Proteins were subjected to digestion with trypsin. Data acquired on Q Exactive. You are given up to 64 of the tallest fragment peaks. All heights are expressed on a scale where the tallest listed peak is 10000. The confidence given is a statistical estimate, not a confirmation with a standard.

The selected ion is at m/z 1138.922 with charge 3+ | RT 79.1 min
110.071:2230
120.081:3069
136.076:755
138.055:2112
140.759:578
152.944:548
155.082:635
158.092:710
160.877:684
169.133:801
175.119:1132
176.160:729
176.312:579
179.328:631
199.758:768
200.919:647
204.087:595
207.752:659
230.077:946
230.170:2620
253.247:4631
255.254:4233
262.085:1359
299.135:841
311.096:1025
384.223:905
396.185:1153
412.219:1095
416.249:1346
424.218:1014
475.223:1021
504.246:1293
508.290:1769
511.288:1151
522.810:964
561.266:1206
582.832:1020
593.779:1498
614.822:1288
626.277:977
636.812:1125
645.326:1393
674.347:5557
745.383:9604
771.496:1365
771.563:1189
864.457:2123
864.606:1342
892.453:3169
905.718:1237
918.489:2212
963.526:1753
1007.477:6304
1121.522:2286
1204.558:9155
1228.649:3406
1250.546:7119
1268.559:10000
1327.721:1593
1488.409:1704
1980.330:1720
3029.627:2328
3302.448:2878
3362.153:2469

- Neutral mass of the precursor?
  3413.744 Da, calculated as (m/z − 1.00728) × 3.

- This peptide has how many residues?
  Number of residues: 29.

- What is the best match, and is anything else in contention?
  (tmt)-WGSNAFDNM(ox)LVVPPGSGIVHQVNLEYLGR [secure, 99%]

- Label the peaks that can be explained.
  H immonium 110.071 | F immonium 120.081 | Y immonium 136.076 | internal PG 155.082 | y1-NH3 158.092 | y1 175.119 | internal DN 230.077 | intact tag 230.170 | internal NM(ox) 262.085 | internal PGSG 299.135 | internal PPGSG 396.185 | internal PGSGI 412.219 | b1 416.249 | y7-NH3++ 424.218 | y4 508.290 | internal PGSGIV 511.288 | y10++ 614.822 | b4 674.347 | b5 745.383 | y7 864.457 | b6 892.453 | y17++ 918.489 | y8 963.526 | b7 1007.477 | b8 1121.522 | b9-CH4SO 1204.558 | y10 1228.649 | b9-H2O 1250.546 | b9 1268.559 | y11 1327.721

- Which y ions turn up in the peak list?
  y1, y4, y7, y8, y10, y11 and y17.

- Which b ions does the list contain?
  b1, b4, b5, b6, b7, b8 and b9.

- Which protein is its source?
  Aconitate hydratase (KIW84_024425, A0A9D4YK54, Pisum sativum), residues 164 to 192.